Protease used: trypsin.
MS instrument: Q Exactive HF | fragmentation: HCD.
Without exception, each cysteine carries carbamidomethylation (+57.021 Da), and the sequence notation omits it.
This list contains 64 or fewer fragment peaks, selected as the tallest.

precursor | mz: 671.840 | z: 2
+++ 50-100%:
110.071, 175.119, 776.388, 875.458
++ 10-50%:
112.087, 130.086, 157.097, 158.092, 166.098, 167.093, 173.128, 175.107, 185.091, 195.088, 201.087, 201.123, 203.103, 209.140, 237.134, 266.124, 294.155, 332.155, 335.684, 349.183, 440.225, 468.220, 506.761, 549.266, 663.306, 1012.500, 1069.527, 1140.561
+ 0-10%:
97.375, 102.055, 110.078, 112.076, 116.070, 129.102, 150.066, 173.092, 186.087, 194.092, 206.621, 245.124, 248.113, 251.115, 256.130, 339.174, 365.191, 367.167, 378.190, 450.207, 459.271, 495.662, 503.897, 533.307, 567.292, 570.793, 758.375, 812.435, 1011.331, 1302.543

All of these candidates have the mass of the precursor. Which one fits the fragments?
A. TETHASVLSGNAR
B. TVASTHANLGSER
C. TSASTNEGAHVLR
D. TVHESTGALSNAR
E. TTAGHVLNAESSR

Candidate E. Matched b and y ions by option: 2 for A, 2 for B, 1 for C, 3 for D and 14 for E.

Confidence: 99%
Matched peaks: 102.055 [immonium E], 110.071 [immonium H], 112.087 [immonium R-NH3], 158.092 [y1-NH3], 167.093 [GH-CO internal], 173.092 [TA internal], 175.107 [a2], 175.119 [y1], 185.091 [b2-H2O], 186.087 [NA internal], 195.088 [GH internal], 201.087 [AE internal], 203.103 [b2], 209.140 [HV-CO internal], 237.134 [HV internal], 245.124 [y2-NH3], 256.130 [b3-H2O], 266.124 [AGH internal], 294.155 [GHV internal], 332.155 [y6(2+)], 349.183 [y3], 365.191 [AGHV internal], 440.225 [a5], 450.207 [b5-H2O], 468.220 [b5], 506.761 [y9(2+)], 549.266 [y5], 567.292 [b6], 570.793 [y11(2+)], 663.306 [y6], 758.375 [y7-H2O], 776.388 [y7], 875.458 [y8], 1069.527 [y10], 1140.561 [y11]